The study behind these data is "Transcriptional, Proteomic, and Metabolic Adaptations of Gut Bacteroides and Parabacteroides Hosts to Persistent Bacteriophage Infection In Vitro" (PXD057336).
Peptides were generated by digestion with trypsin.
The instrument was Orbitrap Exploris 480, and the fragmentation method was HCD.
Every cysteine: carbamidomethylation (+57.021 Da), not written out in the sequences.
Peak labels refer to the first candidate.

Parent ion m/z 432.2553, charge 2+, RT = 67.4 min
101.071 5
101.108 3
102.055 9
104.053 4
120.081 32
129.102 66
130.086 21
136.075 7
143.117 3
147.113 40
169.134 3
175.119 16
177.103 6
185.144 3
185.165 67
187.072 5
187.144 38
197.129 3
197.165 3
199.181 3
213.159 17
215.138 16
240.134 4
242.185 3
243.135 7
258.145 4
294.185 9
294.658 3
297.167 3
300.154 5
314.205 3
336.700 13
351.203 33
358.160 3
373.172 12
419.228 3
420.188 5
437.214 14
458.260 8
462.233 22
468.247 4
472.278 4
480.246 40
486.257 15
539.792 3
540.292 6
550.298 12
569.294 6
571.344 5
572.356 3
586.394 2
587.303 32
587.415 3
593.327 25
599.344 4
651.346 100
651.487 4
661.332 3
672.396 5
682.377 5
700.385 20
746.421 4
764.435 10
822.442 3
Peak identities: [(120.081, "F immonium"), (175.119, "y1"), (185.165, "a2"), (213.159, "b2"), (314.205, "b3"), (420.188, "y3-NH3"), (437.214, "y3"), (550.298, "y4"), (651.346, "y5"), (746.421, "y6-H2O"), (764.435, "y6")]
Suggested sequence: VITLFDR
Probability: 80%
Other possibilities: VLTLFDR (confidence 10%)
Neutral mass: 862.496 Da
Probably co-isolated: TLKEDILEGFK [z=3] - y1 147.113, b2 215.138, y3 351.203, b4 472.278, y4 480.246, b5 587.303, y5 593.327, b6 700.385